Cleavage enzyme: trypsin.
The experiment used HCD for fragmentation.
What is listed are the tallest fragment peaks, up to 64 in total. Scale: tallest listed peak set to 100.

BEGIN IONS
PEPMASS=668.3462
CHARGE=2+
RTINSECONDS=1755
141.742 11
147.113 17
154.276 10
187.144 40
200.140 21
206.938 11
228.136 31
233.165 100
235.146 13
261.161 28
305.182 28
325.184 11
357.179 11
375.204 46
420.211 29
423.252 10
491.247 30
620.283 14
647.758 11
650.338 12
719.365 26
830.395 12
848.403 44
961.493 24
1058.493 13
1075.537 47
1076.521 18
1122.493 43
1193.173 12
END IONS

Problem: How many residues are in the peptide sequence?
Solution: Length: 12 residues.

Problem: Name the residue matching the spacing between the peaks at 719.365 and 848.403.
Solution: Between the peaks lies a gap of 129.038, matching glutamate (E), for which the residue mass is 129.043.

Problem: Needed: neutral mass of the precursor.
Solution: 1334.678 Da, from (m/z − 1.00728) × 2.

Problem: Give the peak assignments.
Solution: y1 +K 147.113; y3 +GT 305.182; y4 +N(deam) 420.211; y5 +A 491.247; y6 +E 620.283; y7 +V 719.365; y8 +E 848.403; y9 +L 961.493; y10 +N 1075.537; b2 +FI 261.161; b3 +N 375.204; y8-H2O 830.395; y10-NH3 1058.493; a2 233.165; internal IN-CO 200.140; internal IN 228.136; internal NLE 357.179

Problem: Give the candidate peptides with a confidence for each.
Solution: FINLEVEAN(deam)GTK
Estimated probability: 0.99

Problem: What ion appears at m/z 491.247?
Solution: At m/z 491.247 the ion is y5, which denotes the last 5 residues (ANGTK), charge 1+.

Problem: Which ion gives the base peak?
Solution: It is a2 at m/z 233.165: the first 2 residues (FI), charge 1+, minus CO.

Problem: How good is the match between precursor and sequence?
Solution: That is an error of +4.5 ppm, since the calculated m/z is 668.3432.

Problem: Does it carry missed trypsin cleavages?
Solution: Missed cleavages: none.